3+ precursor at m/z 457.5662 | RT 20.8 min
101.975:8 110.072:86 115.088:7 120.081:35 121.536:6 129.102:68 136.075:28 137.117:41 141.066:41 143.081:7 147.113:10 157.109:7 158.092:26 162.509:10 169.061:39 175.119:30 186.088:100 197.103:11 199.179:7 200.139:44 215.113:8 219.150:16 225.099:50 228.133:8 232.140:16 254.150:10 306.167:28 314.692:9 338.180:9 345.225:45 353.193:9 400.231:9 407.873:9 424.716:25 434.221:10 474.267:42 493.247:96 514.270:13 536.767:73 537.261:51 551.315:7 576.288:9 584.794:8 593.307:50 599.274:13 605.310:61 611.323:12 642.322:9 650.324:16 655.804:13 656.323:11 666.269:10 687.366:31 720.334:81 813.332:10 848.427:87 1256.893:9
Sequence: ANISHKDMQ[+0.9840]LGR (0.99)
PTMs: deamidation on Q9
Theoretical neutral mass: 1369.6772 Da
Error: -0.3 ppm
Protein: Complement C5 (C5, P01031)
Protein positions: 740-751
Peak labels: 110.07 = imm H, 157.11 = y1-H2O+, 158.09 = a2+, 169.06 = b2-NH3+, 175.12 = y1+, 186.09 = b2+, 197.10 = int. SH-CO, 200.14 = int. NI-CO, 215.11 = y2-NH3+, 225.10 = int. SH, 228.13 = int. NI, 232.14 = y2+, 338.18 = int. ISH, 345.23 = y3+, 353.19 = int. SHK, 424.72 = y7++, 474.27 = y4+, 493.25 = y8++, 536.77 = y9++, 584.79 = y10-NH3++, 593.31 = y10++, 605.31 = y5+, 650.32 = y11++, 720.33 = y6+, 848.43 = y7+

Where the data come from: The sample originates from Homo sapiens. Experimental condition: material: UPS1 protein standard spike-in; dose: 600 fmol UPS1; method: Q Exactive shotgun LC-MS/MS. Protein digestion was performed with trypsin. Fragmented using HCD.